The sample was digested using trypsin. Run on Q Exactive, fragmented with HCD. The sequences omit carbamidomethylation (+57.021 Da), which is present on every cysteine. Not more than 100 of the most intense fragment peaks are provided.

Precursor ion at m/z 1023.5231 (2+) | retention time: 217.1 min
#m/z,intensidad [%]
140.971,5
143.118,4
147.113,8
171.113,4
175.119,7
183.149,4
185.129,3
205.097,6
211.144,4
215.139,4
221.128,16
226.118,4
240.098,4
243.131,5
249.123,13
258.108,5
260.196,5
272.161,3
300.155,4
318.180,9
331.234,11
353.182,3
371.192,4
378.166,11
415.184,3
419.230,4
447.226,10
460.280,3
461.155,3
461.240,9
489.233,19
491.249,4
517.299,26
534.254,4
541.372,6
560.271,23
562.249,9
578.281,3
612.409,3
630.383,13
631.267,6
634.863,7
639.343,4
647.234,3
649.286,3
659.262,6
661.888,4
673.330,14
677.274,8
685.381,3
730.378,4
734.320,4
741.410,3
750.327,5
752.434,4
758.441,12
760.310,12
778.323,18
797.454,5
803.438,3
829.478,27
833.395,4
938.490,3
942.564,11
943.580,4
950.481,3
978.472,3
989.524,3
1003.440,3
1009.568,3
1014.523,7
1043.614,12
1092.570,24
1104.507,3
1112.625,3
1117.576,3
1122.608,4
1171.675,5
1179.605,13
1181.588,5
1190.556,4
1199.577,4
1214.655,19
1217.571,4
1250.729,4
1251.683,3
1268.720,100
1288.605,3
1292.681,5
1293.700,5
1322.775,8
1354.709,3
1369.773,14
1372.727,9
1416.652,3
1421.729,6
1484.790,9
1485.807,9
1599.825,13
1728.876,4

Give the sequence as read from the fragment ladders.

The uncharged mass of the precursor at m/z 1023.5231 (2+) is 2045.032 Da.

Starting from water plus a proton (19.018), the y series reads from the C-terminus:
y1 147.113: +128.095 = K
y2 260.196: +113.083 = L/I
y3 331.234: +71.038 = A
y4 460.280: +129.046 = E
y5 517.299: +57.019 = G
y6 630.383: +113.084 = L/I
y7 758.441: +128.058 = Q
y8 829.478: +71.037 = A
y9 942.564: +113.086 = L/I
y10 1043.614: +101.050 = T
y11 1171.675: +128.061 = Q
y12 1268.720: +97.045 = P
y13 1369.773: +101.053 = T
y14 1484.790: +115.017 = D
y15 1599.825: +115.035 = D
y16 1728.876: +129.051 = E
Delta mass, final y ion to intact peptide (MH+): 317.16 = an unassigned stretch

b-ion ladder, read starting at the N-terminus, from a single proton (1.007):
b2 205.097: +204.090 = a mass that would fit F + G
b3 318.180: +113.083 = L/I
b4 447.226: +129.046 = E
b5 562.249: +115.023 = D
b6 677.274: +115.025 = D
b7 778.323: +101.049 = T
b9 1003.440: +225.117 = a mass that would fit P + Q
b11 1217.571: +214.131 = a mass that would fit L/I + T
b12 1288.605: +71.034 = A
b13 1416.652: +128.047 = Q

So far the sequence reads [204.090 Da]LEDDTPQTLAQLGEALK, with masses in place of the unread parts. L stands for leucine or isoleucine, which have the same mass.

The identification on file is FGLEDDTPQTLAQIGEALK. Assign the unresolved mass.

204.090: FG, 204.090 by calculation
Whole peptide: calculated 2045.032 Da, measured 2045.032.

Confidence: confident
Peak assignments:
1268.720	y12
829.478	y8
517.299	y5
778.323	b7
1369.773	y13
630.383	y6
1599.825	y15
758.441	y7
760.310	b7-H2O
1043.614	y10
942.564	y9
331.234	y3
447.226	b4
562.249	b5
1484.790	y14
318.180	b3
147.113	y1
677.274	b6
1014.523	prec-H2O++
634.863	y12++
205.097	b2
659.262	b6-H2O
258.108	internal GEA
750.327	a7
260.196	y2
1171.675	y11
226.118	internal PQ
371.192	internal IGEA
171.113	internal GL
143.118	internal GL-CO
1199.577	b11-H2O
1250.729	y12-H2O
639.343	internal PQTLAQ
215.139	internal TL
240.098	internal GEA-H2O
300.155	internal GLE
419.230	a4
534.254	a5
1217.571	b11
1728.876	y16
1416.652	b13
185.129	internal LA
415.184	internal GLED
741.410	y7-NH3
1288.605	b12
1003.440	b9
685.381	y13++
460.280	y4
1251.683	y12-NH3
649.286	a6